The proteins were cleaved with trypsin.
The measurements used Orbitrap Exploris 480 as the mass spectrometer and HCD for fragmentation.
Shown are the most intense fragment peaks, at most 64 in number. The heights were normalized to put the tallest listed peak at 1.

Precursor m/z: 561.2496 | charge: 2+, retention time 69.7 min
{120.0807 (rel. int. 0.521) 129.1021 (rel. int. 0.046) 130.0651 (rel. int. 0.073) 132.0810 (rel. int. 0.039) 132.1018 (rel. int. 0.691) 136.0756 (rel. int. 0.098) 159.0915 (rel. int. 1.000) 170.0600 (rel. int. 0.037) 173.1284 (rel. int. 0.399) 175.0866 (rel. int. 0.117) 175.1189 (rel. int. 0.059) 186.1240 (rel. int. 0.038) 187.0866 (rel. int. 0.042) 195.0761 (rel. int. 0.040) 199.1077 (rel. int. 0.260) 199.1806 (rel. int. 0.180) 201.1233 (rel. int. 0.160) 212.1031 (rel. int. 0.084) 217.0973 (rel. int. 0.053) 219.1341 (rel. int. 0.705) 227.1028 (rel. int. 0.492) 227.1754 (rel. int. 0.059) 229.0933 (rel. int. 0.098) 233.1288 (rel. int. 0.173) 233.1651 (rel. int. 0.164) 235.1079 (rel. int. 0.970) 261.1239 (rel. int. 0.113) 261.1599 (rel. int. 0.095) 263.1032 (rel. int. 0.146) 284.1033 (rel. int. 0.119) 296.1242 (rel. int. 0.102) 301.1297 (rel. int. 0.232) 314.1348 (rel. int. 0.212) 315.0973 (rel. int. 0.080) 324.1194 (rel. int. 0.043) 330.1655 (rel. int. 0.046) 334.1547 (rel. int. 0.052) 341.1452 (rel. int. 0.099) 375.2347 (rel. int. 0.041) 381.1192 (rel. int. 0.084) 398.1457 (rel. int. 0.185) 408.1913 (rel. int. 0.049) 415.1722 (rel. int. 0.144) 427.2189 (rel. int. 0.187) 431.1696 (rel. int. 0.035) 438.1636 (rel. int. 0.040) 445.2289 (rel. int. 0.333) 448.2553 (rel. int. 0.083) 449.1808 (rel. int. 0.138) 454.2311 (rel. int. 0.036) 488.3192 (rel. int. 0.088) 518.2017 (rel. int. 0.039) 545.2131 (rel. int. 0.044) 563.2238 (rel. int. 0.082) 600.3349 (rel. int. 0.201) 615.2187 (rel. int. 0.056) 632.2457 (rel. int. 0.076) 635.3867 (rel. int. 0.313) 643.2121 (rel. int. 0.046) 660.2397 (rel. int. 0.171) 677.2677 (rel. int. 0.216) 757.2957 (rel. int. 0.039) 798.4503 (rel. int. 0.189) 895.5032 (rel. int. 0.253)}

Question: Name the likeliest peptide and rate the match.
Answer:
1. DFWNNPESI: confident, 99%

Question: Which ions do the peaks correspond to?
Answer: 120.0807 [imm F], 132.1018 [y_1], 159.0915 [imm W], 199.1077 [PE-28 internal], 201.1233 [y_2-18], 212.1031 [NP internal], 219.1341 [y_2], 227.1028 [PE internal], 229.0933 [NN internal], 235.1079 [a_2], 263.1032 [b_2], 296.1242 [PES-18 internal], 301.1297 [WN internal], 314.1348 [PES internal], 330.1655 [y_3-18], 334.1547 [FW internal], 341.1452 [NPE internal], 415.1722 [WNN internal], 427.2189 [y_4-18], 431.1696 [b_3-18], 445.2289 [y_4], 449.1808 [b_3], 545.2131 [b_4-18], 563.2238 [b_4], 660.2397 [b_5-17], 677.2677 [b_5], 757.2957 [b_6-17]

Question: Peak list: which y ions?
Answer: y1, y2 and y4.

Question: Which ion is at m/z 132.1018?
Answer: m/z 132.1018 is assigned as y_1, that is, the last residue (I), charge 1+.

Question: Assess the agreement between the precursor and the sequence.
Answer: Error +1.9 ppm vs. calculated m/z 561.2485.

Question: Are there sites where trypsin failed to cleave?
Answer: It has none.